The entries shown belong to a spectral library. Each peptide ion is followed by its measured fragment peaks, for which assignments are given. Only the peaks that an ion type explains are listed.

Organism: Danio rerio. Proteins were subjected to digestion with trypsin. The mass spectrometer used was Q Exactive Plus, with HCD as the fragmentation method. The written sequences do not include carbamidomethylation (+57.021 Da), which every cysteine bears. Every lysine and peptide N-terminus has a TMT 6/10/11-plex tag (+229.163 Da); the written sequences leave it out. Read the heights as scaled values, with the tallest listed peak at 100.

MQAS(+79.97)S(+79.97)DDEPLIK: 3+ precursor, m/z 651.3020
102.055;8.8 [imm. E] 183.148;42.6 [int PL-CO] 211.143;30.7 [int PL] 227.101;2.9 [int EP] 230.169;12.5 [cleaved tag] 245.076;4.5 [int DE] 350.250;40.0 [y4^2] 361.209;10.0 [b1]
376.274;93.1 [y1] 489.267;23.1 [b2] 489.358;100.0 [y2] 560.304;16.9 [b3] 602.441;33.6 [y3] 629.327;4.1 [b4-H3PO4] 699.493;61.4 [y4] 911.352;3.1 [b6-H3PO4]
1026.374;6.4 [b7-H3PO4] 1155.417;16.3 [b8-H3PO4] 1253.397;5.3 [b8]
ID confidence: very high

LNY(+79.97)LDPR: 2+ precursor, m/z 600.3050
136.075;4.1 [imm. Y] 158.092;3.3 [y1-NH3] 175.119;31.7 [y1] 230.170;17.3 [cleaved tag] 255.144;6.1 [y2-NH3] 272.171;100.0 [y2] 343.253;5.2 [b1] 457.295;3.6 [b2]
785.413;2.9 [a4] 813.407;2.7 [b4] 928.435;38.8 [b5]
ID confidence: very high